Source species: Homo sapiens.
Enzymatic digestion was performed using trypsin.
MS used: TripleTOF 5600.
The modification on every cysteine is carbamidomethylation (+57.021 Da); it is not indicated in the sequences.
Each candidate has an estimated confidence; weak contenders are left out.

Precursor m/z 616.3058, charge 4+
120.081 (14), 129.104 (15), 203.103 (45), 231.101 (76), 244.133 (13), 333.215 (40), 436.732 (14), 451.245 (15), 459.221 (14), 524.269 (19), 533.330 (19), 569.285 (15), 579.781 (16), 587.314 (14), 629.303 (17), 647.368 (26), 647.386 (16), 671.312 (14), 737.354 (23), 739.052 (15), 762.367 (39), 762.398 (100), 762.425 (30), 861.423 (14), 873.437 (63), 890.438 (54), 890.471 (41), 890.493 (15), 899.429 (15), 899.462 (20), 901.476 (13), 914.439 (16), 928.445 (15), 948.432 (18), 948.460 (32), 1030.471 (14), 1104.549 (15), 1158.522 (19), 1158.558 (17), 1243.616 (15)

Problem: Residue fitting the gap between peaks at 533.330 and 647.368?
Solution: The gap comes to 114.038. The residue that fits is asparagine (N), residue mass 114.043.

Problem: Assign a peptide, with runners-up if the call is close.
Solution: {"TEIDKPSQMQVTDVQDNSISVK": "99%"}

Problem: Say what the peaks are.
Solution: 762.40 y7; 231.10 b2; 873.44 y8-NH3; 203.10 a2; 890.47 y8; 333.22 y3; 647.37 y6; 737.35 b13++; 899.46 b8; 533.33 y5; 629.30 b11++; 1158.56 b10; 579.78 b10++; 129.10 y1-H2O; 1104.55 y10; 899.43 b16-H2O++; 569.29 b5-H2O; 1030.47 b9; 671.31 b12-NH3++; 436.73 y8-H2O++; 587.31 b5; 244.13 internal-DK

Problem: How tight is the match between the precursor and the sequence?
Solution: The calculated value is m/z 616.3074, and the resulting error is -2.7 ppm.

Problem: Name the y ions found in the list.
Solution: y3, y5, y6, y7, y8 and y10.

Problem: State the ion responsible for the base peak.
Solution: m/z 762.398, ion y7, the last 7 residues (DNSISVK), charge 1+.

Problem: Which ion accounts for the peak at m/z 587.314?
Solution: The ion observed at m/z 587.314 is b5. It represents the first 5 residues (TEIDK), charge 1+.